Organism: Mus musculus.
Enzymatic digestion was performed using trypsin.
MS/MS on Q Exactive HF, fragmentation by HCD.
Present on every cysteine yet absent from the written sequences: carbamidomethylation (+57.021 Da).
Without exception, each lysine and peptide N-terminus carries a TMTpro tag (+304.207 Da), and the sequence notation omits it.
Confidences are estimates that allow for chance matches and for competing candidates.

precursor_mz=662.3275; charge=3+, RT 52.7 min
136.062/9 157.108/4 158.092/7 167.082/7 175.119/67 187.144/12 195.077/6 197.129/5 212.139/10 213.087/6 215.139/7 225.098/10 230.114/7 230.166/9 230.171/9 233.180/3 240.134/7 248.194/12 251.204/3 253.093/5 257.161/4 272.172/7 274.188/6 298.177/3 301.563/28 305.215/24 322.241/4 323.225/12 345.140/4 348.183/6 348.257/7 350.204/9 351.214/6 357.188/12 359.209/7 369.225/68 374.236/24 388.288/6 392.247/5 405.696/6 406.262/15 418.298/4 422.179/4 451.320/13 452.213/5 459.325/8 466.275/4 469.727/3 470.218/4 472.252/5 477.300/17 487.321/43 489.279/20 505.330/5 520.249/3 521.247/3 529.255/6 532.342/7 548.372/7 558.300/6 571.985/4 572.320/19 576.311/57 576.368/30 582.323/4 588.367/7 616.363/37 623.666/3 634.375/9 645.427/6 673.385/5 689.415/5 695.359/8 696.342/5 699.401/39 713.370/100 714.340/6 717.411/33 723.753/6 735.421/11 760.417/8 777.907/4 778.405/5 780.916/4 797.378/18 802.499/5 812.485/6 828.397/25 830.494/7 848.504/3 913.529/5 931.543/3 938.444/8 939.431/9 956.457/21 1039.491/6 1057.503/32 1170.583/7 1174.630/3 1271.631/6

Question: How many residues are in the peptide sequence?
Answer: Residue count: 14.

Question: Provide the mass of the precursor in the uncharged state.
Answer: Taking the proton mass 1.00728 off the m/z and then multiplying by 3 gives 1983.961 Da.

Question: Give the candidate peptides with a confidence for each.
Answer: S(ph)LETLTQDHSNTVR, probable, 90%; else SLET(ph)LTQDHSNTVR, outside chance, 5%
These differ only in where the modification sits.

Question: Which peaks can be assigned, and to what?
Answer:
y1 175.12
y2 274.19
y4 489.28
y5 576.31
y6 713.37
y6^2+ 357.19
y7 828.40
y8 956.46
y9 1057.50
y9^2+ 529.26
y10 1170.58
y11 1271.63
b3 714.34
y1-H2O 157.11
y1-NH3 158.09
y2-NH3 257.16
y4-NH3 472.25
y5-H2O 558.30
y6-H2O 695.36
y6-H2O^2+ 348.18
y7-H2O^2+ 405.70
y8-H2O 938.44
y8-NH3 939.43
y8-H2O^2+ 469.73
y8-NH3^2+ 470.22
y9-H2O 1039.49
y9-H2O^2+ 520.25
b2-H3PO4 487.32
b3-H3PO4 616.36
b4-H3PO4 717.41
b4-H2O 797.38
b5-H3PO4 830.49
b6-H3PO4 931.54
b8-H3PO4 1174.63
TL-CO internal 187.14
TL-H2O internal 197.13
TL internal 215.14
HS internal 225.10
TQ internal 230.11
DH internal 253.09
TQD internal 345.14
tag ion 305.22